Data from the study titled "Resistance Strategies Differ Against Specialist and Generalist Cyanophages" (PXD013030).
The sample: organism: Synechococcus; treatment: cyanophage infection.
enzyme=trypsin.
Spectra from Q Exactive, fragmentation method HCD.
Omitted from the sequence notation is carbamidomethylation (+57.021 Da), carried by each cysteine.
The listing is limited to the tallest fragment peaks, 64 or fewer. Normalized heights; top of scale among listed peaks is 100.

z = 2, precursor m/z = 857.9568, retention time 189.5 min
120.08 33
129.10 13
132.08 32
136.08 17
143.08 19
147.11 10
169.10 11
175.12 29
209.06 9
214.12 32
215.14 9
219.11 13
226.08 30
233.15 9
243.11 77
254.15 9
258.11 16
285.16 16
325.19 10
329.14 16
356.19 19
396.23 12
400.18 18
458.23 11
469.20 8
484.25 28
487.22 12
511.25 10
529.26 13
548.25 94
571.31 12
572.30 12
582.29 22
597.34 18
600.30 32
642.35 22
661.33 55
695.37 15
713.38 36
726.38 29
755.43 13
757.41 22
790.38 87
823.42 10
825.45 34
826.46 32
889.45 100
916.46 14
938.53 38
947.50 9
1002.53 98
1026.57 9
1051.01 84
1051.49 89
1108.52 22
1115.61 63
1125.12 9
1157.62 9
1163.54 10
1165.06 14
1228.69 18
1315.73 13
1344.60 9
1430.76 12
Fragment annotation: [(143.08, "b2"), (175.12, "y1"), (214.12, "b3"), (258.11, "internal-AAD"), (285.16, "b4"), (329.14, "internal-AAAD"), (400.18, "b5"), (469.20, "b6-H2O"), (484.25, "y4-CH4SO"), (487.22, "b6"), (548.25, "y4"), (572.30, "a7"), (582.29, "b7-H2O"), (597.34, "y5-CH4SO"), (600.30, "b7"), (661.33, "y5"), (695.37, "b8-H2O"), (713.38, "b8"), (726.38, "y6-CH4SO"), (790.38, "y6"), (825.45, "y7-CH4SO"), (826.46, "b9"), (889.45, "y7"), (938.53, "y8-CH4SO"), (1002.53, "y8"), (1115.61, "y9"), (1228.69, "y10"), (1315.73, "y11"), (1430.76, "y12")]
Best hit: AAAADSLLLVELPM[Oxidation]ER - almost certain, 99%
Precursor mass error: +1.1 ppm | Explained intensity: 59% | Observed mass: 1713.899 Da | Order not shown by the fragments: P13-E15